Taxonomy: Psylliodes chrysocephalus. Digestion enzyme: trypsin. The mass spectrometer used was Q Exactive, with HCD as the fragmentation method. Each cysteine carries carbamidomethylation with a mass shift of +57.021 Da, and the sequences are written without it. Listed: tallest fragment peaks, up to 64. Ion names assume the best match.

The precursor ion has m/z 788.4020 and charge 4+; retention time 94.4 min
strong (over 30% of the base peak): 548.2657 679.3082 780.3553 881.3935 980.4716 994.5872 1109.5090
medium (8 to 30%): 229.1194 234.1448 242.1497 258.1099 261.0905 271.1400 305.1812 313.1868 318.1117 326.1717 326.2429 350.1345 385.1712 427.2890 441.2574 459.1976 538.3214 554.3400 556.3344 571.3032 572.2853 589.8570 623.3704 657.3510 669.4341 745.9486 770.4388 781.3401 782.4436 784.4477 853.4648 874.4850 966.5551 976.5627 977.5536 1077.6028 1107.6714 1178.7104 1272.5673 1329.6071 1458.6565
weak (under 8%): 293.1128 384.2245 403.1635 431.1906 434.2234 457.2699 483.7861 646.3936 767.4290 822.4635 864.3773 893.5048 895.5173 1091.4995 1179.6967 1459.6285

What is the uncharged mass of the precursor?
The m/z less the proton mass (1.00728), all multiplied by 4, is 3149.579 Da.

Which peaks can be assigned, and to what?
234.1448 y2 +SK
305.1812 y3 +A
434.2234 y4 +E
548.2657 y5 +N
679.3082 y6 +M
780.3553 y7 +T
881.3935 y8 +T
980.4716 y9 +V
1109.5090 y10 +E
1272.5673 y11 +Y
1329.6071 y12 +G
1458.6565 y13 +E
326.2429 b3 +VLI
427.2890 b4 +T
556.3344 b5 +E
784.4477 b7 +ID
994.5872 b9 +PI
1107.6714 b10 +I
1178.7104 b11 +A
864.3773 y8-17
1091.4995 y10-18
538.3214 b5-18
976.5627 b9-18
229.1194 internal-ID
242.1497 internal-LQ
261.0905 internal-ME
271.1400 internal-QAA
293.1128 internal-YE
313.1868 internal-ALQ
318.1117 internal-MEG
326.1717 internal-IDP
350.1345 internal-EGY
384.2245 internal-ALQA
403.1635 internal-AAME

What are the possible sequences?
VLITEIDPIIALQAAMEGYEVTTMNEASK
Estimated confidence: 99%

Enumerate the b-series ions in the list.
b3, b4, b5, b7, b9, b10 and b11.

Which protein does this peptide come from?
Adenosylhomocysteinase (PSYICH_LOCUS6316, A0A9P0CPD8), residues 241 to 269.

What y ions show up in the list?
y2, y3, y4, y5, y6, y7, y8, y9, y10, y11, y12 and y13.

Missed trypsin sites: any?
Missed cleavages: none.